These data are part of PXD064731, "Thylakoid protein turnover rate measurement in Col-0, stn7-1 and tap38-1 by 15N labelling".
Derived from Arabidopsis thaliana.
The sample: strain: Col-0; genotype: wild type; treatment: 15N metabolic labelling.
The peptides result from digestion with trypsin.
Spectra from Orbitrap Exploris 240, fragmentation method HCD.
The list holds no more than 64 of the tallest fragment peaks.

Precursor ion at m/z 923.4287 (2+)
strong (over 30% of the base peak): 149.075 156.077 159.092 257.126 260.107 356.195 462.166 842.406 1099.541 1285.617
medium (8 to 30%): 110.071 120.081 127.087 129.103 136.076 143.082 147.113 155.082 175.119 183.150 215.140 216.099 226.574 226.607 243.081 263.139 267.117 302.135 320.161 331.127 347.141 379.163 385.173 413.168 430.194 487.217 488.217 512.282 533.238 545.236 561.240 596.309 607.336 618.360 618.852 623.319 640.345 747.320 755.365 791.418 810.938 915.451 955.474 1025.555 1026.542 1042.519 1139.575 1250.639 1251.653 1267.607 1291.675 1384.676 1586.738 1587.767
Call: MQSDVWGSISDQGVVTH
Assignment confidence: firm
Modifications: none
Molecular formula: C78H120N22O28S
Mass error: +3.5 ppm
Intensity explained: 62%
Backbone bonds with an ion: 14 of 16
Cleavage: one end was not made by the enzyme
Residues whose order the peaks leave open: M1-Q2, G13-V14
Peaks accounted for:
y(1) +H	156.077
y(2) +T	257.126
y(3) +V	356.195
y(5) +GV	512.282
y(6) +Q	640.345
y(7) +D	755.365
y(8) +S	842.406
y(9) +I	955.474
y(10) +S	1042.519
y(11) +G	1099.541
y(12) +W	1285.617
y(13) +V	1384.676
y(15) +SD	1586.738
b(2) +MQ	260.107
b(3) +S	347.141
b(4) +D	462.166
b(5) +V	561.240
b(6) +W	747.320
y(6)-NH3	623.319
y(12)-H2O	1267.607
b(2)-NH3	243.081
a(5)	533.238
int QS	216.099
int SDV	302.135
int QSD	331.127
int QSDV	430.194
int SDVW	488.217
H immonium	110.071
W immonium	159.092